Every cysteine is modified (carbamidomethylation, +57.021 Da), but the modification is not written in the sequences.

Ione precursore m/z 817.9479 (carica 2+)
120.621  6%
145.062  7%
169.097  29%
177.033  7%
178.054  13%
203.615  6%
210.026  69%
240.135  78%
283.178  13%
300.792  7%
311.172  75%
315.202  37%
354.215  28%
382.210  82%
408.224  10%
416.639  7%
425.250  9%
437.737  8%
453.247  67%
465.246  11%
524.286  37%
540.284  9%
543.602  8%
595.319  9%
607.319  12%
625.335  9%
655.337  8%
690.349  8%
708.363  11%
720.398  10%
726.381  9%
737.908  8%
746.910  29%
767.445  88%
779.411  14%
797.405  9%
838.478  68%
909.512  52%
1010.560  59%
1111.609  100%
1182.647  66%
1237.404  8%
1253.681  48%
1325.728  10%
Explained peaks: 1182.647 = y10; 453.247 = b4; 425.250 = a4
Possible identities:
- IHTTPDTPEIRQVK | 45%
- VPGKPM[+15.9949]IEKYLTDK | 5%
Neutral mass: 1633.881 Da

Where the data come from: Taxon: Mus musculus. The sample: material: primary hepatocytes; genotype: liver-specific Cluh knockout. The protein sample was treated with trypsin for digestion. MS2 spectra: HCD, acquired on Q Exactive.